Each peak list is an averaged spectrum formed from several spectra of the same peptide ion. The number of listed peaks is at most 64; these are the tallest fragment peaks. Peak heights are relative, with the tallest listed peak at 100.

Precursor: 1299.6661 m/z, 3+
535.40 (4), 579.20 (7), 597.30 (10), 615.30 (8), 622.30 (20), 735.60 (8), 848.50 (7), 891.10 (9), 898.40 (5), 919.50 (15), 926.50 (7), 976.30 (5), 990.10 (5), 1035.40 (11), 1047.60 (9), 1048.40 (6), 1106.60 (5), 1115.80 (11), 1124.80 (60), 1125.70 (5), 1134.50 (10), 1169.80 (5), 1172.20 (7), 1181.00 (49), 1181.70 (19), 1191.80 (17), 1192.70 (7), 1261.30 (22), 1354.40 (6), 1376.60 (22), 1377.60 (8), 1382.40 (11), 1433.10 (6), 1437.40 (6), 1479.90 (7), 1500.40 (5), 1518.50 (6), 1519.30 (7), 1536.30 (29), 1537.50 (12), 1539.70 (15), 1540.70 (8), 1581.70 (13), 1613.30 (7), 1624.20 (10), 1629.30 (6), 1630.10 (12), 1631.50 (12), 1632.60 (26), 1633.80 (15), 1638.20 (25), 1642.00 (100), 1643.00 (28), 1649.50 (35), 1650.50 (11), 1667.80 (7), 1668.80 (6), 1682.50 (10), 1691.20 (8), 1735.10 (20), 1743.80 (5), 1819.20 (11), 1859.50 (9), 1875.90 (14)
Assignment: LDTVSVPM(ox)SSSDSDVLPLSVALQYGQGSGAALLSQFLK (high, 99%)
Backbone bonds with an ion: 22 of 37
Annotation: y4 = 535.40; b6-H2O = 597.30; b6 = 615.30; y5 = 622.30; y7 = 848.50; y17++ = 891.10; y8 = 919.50; y18++ = 926.50; y19++ = 976.30; y10 = 1047.60; y10 isotope = 1048.40; b22-H2O++ = 1106.60; b22++ or y22-H2O++ = 1115.80; y22++ = 1124.80; y11 = 1134.50; y23-H2O++ = 1172.20; y23++ = 1181.00; y12 = 1191.80; y12 isotope = 1192.70; b24++ = 1261.30; y14 = 1376.60; y14 isotope = 1377.60; b27++ = 1382.40; b14 = 1437.40; b15-H2O = 1518.50; y15 = 1539.70; y15 isotope = 1540.70; b32++ = 1581.70; b33-H2O++ = 1629.30; b16-H2O = 1631.50; b33++ = 1638.20; y32++ = 1642.00; b16 = 1649.50; b16 isotope = 1650.50; y16 = 1667.80; y16 isotope = 1668.80; y33++ = 1691.20; y34++ = 1735.10; b36++ = 1819.20; b37++ = 1875.90

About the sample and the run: The sample was obtained from Schizosaccharomyces pombe. Fragmentation mode: CID. MS2 resolution: low (0.5 m/z tolerance).